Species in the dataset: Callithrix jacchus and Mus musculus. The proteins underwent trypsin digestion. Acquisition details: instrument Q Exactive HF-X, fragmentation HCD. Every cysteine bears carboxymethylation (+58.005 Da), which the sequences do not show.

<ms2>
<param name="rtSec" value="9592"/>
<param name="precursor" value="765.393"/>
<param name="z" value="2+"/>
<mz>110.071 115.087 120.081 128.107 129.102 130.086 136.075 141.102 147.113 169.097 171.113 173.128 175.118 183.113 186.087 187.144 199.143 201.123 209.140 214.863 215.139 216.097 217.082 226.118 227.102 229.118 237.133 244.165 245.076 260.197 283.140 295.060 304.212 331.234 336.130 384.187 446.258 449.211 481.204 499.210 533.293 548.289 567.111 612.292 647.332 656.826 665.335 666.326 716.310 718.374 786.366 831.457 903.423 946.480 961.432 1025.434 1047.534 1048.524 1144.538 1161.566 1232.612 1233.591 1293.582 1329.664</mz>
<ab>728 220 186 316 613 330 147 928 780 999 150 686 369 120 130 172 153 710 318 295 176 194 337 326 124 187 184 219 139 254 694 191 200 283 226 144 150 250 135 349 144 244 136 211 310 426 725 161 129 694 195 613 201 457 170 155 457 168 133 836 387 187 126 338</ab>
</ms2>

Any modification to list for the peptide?
The answer is no.

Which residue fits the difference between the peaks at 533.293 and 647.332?
Between the peaks lies a gap of 114.039, matching asparagine (N), for which the residue mass is 114.043.

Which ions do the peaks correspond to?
[(129.102, "y1-18"), (130.086, "y1-17"), (141.102, "internal-PA-28"), (147.113, "y1"), (169.097, "internal-PA"), (173.128, "a2"), (183.113, "b2-18"), (186.087, "internal-AN"), (201.123, "b2"), (216.097, "internal-NT"), (217.082, "internal-TD"), (229.118, "internal-DL"), (260.197, "y2"), (283.140, "internal-PAN"), (331.234, "y3"), (384.187, "internal-TPAN"), (446.258, "y4"), (533.293, "y5"), (647.332, "y6"), (656.826, "y13-17^2"), (665.335, "y13^2"), (718.374, "y7"), (831.457, "y8"), (946.480, "y9"), (1047.534, "y10"), (1144.538, "y11-17"), (1161.566, "y11"), (1232.612, "y12"), (1329.664, "y13")]

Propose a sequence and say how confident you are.
VTPANTDLANSDALK
Confidence: 0.99

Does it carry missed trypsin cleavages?
No, none.